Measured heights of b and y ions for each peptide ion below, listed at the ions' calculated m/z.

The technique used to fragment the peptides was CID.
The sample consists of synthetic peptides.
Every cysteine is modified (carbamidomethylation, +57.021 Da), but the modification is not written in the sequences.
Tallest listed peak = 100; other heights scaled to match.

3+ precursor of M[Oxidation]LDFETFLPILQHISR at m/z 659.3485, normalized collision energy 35
{256.651, 1} [y(4)++]
{261.127, 1} [b(2)]
{262.151, 9} [y(2)]
{375.235, 5} [y(3)]
{377.222, 10} [y(6)++]
{433.764, 1} [y(7)++]
{482.290, 56} [y(8)++]
{640.353, 27} [y(5)]
{662.890, 12} [y(11)++]
{753.312, 38} [b(6)]
{753.437, 38} [y(6)]
{800.946, 56} [y(13)++]
{801.405, 56} [b(13)++]
{857.947, 1} [b(14)++]
{866.521, 9} [y(7)]
{900.381, 17} [b(7)]
{901.463, 10} [b(15)++]
{963.573, 100} [y(8)]
{1013.465, 16} [b(8)]
{1076.657, 10} [y(9)]
{1110.518, 1} [b(9)]
{1223.602, 5} [b(10)]
{1223.726, 5} [y(10)]
{1324.774, 1} [y(11)]
{1336.686, 1} [b(11)]
{1453.816, 1} [y(12)]
{1464.744, 1} [b(12)]
{1600.885, 1} [y(13)]
{1601.803, 1} [b(13)]

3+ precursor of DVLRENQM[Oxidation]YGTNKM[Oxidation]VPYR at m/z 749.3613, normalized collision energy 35
{215.103, 1} [b(2)]
{328.187, 3} [b(3)]
{338.182, 5} [y(2)]
{341.173, 1} [y(5)++]
{364.190, 4} [b(6)++]
{405.221, 10} [y(6)++]
{428.220, 16} [b(7)++]
{435.235, 100} [y(3)]
{462.242, 14} [y(7)++]
{484.288, 24} [b(4)]
{501.737, 25} [b(8)++]
{512.766, 20} [y(8)++]
{534.303, 59} [y(4)]
{541.277, 18} [y(9)++]
{583.269, 5} [b(9)++]
{611.780, 3} [b(10)++]
{613.330, 25} [b(5)]
{622.808, 31} [y(10)++]
{662.304, 16} [b(11)++]
{681.339, 80} [y(5)]
{696.326, 20} [y(11)++]
{719.325, 21} [b(12)++]
{727.373, 43} [b(6)]
{760.355, 4} [y(12)++]
{783.372, 9} [b(13)++]
{809.434, 33} [y(6)]
{817.377, 24} [y(13)++]
{855.432, 51} [b(7)]
{856.890, 35} [b(14)++]
{881.898, 15} [y(14)++]
{906.424, 48} [b(15)++]
{923.477, 32} [y(7)]
{954.951, 3} [b(16)++]
{1002.467, 44} [b(8)]
{1016.491, 22} [y(16)++]
{1024.524, 21} [y(8)]
{1036.482, 17} [b(17)++]
{1081.546, 34} [y(9)]
{1165.531, 29} [b(9)]
{1222.552, 11} [b(10)]
{1244.609, 14} [y(10)]
{1323.600, 12} [b(11)]
{1391.645, 1} [y(11)]
{1437.643, 11} [b(12)]
{1565.738, 2} [b(13)]

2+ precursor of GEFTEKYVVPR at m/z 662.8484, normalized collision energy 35
{187.071, 1} [b(2)]
{272.172, 22} [y(2)]
{317.190, 1} [y(5)++]
{334.140, 5} [b(3)]
{371.240, 22} [y(3)]
{381.237, 4} [y(6)++]
{428.198, 1} [b(7)++]
{435.187, 5} [b(4)]
{445.758, 2} [y(7)++]
{470.309, 33} [y(4)]
{496.282, 17} [y(8)++]
{527.266, 3} [b(9)++]
{564.230, 7} [b(5)]
{569.816, 100} [y(9)++]
{633.372, 94} [y(5)]
{634.338, 32} [y(10)++]
{692.325, 2} [b(6)]
{761.467, 58} [y(6)]
{855.388, 15} [b(7)]
{890.509, 31} [y(7)]
{954.457, 16} [b(8)]
{991.557, 20} [y(8)]
{1053.525, 18} [b(9)]
{1138.625, 6} [y(9)]
{1150.578, 3} [b(10)]